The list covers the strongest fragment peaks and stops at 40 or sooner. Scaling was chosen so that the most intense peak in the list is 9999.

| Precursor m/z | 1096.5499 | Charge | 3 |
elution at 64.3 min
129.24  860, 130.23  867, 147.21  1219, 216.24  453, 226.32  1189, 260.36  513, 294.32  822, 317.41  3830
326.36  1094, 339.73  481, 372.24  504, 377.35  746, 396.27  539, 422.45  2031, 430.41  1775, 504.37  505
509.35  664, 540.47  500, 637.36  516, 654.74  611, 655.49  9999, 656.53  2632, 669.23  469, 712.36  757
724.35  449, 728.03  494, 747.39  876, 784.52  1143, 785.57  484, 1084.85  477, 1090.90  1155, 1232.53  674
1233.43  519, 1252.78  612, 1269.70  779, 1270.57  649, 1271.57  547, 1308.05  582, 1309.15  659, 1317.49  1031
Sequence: KPPVPLDWAEVQSQGEANADQQNEPQLGLK via the M+1 peak
Certainty: likely
Precursor neutral mass: 3286.628 Da (M+1 peak)
What each peak is: 129.24 y(1)-H2O+; 130.23 y(1)-NH3+; 147.21 y(1)+; 226.32 b(2)+; 317.41 y(3)+; 422.45 b(4)+; 430.41 y(4)+; 540.47 y(5)-H2O+; 655.49 y(6)+; 656.53 y(6)+ isotope; 728.03 y(13)++; 747.39 b(7)+; 784.52 y(7)+; 785.57 y(7)+ isotope; 1269.70 y(11)+; 1270.57 y(11)+ isotope

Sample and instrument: Species in the dataset: Homo sapiens and Mus musculus. Conditions of this sample: genotype: Abca4-/-Rdh8-/- double knockout; material: retina. The enzyme used for digestion was trypsin. Mass spectrometer Orbitrap Fusion Lumos, fragmentation HCD. Fragment tolerance: 0.5 m/z.